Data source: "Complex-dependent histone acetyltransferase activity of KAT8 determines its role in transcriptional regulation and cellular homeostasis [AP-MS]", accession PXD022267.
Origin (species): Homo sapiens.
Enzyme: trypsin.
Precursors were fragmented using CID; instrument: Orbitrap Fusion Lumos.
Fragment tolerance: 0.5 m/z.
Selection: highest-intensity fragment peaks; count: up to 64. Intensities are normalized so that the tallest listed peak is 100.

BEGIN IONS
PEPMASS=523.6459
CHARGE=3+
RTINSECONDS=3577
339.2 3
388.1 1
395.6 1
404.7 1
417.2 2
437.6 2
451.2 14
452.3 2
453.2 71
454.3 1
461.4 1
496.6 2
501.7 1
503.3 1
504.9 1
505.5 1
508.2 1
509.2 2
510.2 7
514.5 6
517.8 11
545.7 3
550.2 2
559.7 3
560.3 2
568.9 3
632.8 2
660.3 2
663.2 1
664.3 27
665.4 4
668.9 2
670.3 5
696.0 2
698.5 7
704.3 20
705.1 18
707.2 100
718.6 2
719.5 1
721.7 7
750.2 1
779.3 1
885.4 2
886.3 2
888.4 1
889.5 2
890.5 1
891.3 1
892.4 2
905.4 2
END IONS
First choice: (+304.21)-RSEIDNVK(+304.21) (99%)
PTMs: a TMTpro tag on the N-terminus and a TMTpro tag on K8; Calculated monoisotopic mass: 1567.9179 Da; Explained intensity: 42%; Backbone bonds with an ion: 4 of 7; Source protein: Keratin, type II cytoskeletal 1 (KRT1, P04264); Location: 409-416; Species: Homo sapiens; Precursor neutral mass: 1567.916 Da; Residues the ladder does not order: R1-E3, I4-D5
Assigned peaks:
- b3++, 339.2
- y5-H2O++, 437.6
- y1, 451.2
- y1 13C, 452.3
- b5++, 453.2
- b6++, 510.2
- parent-H2O+++, 517.8
- y7-H2O++, 545.7
- y2, 550.2
- b7++, 559.7
- b3-NH3, 660.3
- y3, 664.3
- y3 13C, 665.4
- y5, 892.4